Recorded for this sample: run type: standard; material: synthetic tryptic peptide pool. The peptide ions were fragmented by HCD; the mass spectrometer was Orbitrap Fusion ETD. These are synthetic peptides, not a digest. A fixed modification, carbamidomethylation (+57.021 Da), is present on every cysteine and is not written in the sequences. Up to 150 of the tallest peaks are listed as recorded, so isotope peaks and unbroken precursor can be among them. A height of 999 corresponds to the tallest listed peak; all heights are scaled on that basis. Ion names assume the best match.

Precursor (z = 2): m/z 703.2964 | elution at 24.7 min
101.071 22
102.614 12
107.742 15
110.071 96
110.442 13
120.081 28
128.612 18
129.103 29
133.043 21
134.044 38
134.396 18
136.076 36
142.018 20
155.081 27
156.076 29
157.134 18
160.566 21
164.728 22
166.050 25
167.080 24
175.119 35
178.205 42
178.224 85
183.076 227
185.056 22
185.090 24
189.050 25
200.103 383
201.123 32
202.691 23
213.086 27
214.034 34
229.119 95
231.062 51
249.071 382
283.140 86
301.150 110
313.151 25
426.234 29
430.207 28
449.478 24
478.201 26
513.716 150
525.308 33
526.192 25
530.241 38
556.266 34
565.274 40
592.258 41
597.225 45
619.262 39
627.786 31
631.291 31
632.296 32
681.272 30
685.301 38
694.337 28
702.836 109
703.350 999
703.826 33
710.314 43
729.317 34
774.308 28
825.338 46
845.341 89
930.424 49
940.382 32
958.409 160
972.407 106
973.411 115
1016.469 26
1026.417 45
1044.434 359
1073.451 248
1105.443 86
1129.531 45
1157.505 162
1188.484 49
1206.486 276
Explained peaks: y1 +D at 134.044, y2 +D at 249.071, y10 at 1105.443, y11 +T at 1206.486, b2 +AQ at 200.103, b3 +T at 301.150, b9 at 973.411, b10 +A at 1044.434, b11 +L at 1157.505, y2-H2O at 231.062, y11-H2O at 1188.484, b2-NH3 at 183.076, b3-H2O at 283.140, b4-H2O at 430.207, b9-H2O²⁺ at 478.201, b10-H2O at 1026.417, b10-H2O²⁺ at 513.716, a11 at 1129.531, internal-LD-CO at 201.123, internal-LD at 229.119, imm. Q at 101.071, imm. H at 110.071, imm. F at 120.081
Possible identities: {"AQTFSGHEDALDD": 0.99}
Precursor error: -0.8 ppm
Bond coverage: 6 of 12
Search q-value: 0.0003